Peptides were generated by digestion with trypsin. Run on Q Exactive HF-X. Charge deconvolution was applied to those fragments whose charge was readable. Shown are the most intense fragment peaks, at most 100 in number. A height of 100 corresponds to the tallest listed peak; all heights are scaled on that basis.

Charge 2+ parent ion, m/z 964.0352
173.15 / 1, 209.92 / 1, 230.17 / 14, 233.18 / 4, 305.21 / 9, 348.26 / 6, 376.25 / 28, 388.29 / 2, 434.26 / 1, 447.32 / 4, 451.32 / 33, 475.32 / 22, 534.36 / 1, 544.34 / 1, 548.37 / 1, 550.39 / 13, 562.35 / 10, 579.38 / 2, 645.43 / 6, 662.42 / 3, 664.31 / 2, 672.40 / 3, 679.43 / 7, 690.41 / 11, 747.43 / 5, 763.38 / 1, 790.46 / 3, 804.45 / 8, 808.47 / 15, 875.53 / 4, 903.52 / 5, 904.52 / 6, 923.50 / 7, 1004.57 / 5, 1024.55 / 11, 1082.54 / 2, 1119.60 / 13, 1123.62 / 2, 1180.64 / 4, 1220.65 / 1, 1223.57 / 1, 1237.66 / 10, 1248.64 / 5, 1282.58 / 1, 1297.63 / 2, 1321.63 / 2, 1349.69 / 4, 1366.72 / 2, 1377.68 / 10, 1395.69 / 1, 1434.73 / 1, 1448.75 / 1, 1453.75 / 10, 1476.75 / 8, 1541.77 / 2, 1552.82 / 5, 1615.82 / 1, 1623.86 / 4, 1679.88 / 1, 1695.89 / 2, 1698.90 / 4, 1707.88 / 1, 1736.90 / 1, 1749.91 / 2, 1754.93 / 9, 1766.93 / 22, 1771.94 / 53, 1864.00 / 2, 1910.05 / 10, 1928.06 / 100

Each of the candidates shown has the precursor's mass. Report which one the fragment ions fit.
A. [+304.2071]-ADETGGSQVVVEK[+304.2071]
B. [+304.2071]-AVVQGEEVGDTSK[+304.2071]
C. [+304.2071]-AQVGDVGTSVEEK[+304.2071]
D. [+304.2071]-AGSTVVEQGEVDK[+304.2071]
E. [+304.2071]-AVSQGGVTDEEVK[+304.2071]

Candidate E. Matched b and y ions per candidate: 5 for A, 4 for B, 5 for C, 3 for D and 21 for E.

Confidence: 0.99
Peak assignments:
- 305.21: cleaved tag
- 348.26: a1
- 376.25: b1
- 447.32: a2
- 451.32: y1
- 475.32: b2
- 534.36: a3
- 544.34: b3-H2O
- 550.39: y2
- 562.35: b3
- 662.42: a4
- 672.40: b4-H2O
- 679.43: y3
- 690.41: b4
- 747.43: b5
- 790.46: y4-H2O
- 804.45: b6
- 808.47: y4
- 875.53: a7
- 903.52: b7
- 904.52: b7 13C
- 923.50: y5
- 1004.57: b8
- 1024.55: y6
- 1119.60: b9
- 1123.62: y7
- 1180.64: y8
- 1220.65: a10
- 1237.66: y9
- 1248.64: b10
- 1349.69: a11
- 1377.68: b11
- 1434.73: y11-H2O
- 1448.75: a12
- 1476.75: b12